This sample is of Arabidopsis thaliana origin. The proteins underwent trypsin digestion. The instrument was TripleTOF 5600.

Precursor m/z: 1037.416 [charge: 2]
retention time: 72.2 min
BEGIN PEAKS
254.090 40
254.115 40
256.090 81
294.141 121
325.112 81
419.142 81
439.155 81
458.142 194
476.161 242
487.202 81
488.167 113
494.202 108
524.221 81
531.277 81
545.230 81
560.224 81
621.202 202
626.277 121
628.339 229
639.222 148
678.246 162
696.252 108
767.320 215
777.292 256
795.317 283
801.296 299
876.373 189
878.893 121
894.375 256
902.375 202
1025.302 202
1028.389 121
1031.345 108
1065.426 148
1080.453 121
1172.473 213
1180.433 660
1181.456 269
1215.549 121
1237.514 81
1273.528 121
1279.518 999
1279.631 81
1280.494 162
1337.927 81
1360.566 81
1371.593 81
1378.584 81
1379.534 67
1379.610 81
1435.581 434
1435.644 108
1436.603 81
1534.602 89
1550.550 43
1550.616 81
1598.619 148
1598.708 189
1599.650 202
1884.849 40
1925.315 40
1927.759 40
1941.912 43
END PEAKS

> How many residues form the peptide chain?
Residue count: 18.

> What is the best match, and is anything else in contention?
DSDGTYGVVDYTNYDDM[+15.9949]K (0.99)

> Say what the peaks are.
b5+	476.16
b6+	639.22
b7-H2O+	678.25
b7+	696.25
a8+	767.32
b8-H2O+	777.29
b8+	795.32
y6+	801.30
b9-H2O+	876.37
b9+	894.38
y8+	1065.43
b11+	1172.47
y9+	1180.43
b12+	1273.53
y10+	1279.52
y11-H2O+	1360.57
y11+	1378.58
y12+	1435.58
b14+	1550.62